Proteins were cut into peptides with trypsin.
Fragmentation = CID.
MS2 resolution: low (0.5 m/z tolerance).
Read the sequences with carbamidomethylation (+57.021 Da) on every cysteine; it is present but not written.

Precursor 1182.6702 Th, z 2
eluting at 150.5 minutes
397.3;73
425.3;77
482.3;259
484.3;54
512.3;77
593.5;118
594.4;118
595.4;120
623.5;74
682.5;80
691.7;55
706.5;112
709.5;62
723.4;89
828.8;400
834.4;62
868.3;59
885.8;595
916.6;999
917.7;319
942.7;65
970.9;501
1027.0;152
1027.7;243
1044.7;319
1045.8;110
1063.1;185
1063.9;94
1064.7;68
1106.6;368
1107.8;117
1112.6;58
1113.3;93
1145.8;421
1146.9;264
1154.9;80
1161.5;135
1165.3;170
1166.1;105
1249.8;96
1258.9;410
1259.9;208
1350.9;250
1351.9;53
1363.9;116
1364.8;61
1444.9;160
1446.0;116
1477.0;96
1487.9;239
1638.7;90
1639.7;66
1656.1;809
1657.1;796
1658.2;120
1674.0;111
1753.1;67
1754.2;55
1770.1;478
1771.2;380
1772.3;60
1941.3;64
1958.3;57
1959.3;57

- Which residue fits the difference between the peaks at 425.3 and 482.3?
  Peak-to-peak difference 57.0; matches glycine (G), residue mass 57.0.

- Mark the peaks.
  y5 at 593.5 | y6 at 706.5 | y8 at 916.6 | y9 at 1044.7 | y10 at 1145.8 | y11 at 1258.9 | y12 at 1444.9 | y12^2+ at 723.4 | y14 at 1656.1 | y14^2+ at 828.8 | y15 at 1770.1 | y15^2+ at 885.8 | y17^2+ at 970.9 | b4 at 425.3 | b5 at 482.3 | b6 at 595.4 | b7 at 709.5 | b10 at 1106.6 | b18 at 1958.3 | y15-17 at 1753.1 | a4 at 397.3 | y8 iso1 at 917.7 | y9 iso1 at 1045.8 | b10 iso1 at 1107.8 | y10 iso1 at 1146.9 | y11 iso1 at 1259.9 | y12 iso1 at 1446.0 | y14 iso1 at 1657.1 | y15 iso1 at 1771.2 | b18 iso1 at 1959.3

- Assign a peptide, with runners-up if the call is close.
  [-17.0265]-QSIIGINPNWLTKPILGEIFK (secure, 99%)

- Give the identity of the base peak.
  The identity of the m/z 916.6 peak is y8: the last 8 residues (PILGEIFK), charge 1+.

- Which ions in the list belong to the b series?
  b4, b5, b6, b7, b10 and b18.

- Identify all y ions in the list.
  y5, y6, y8, y9, y10, y11, y12, y14, y15 and y17.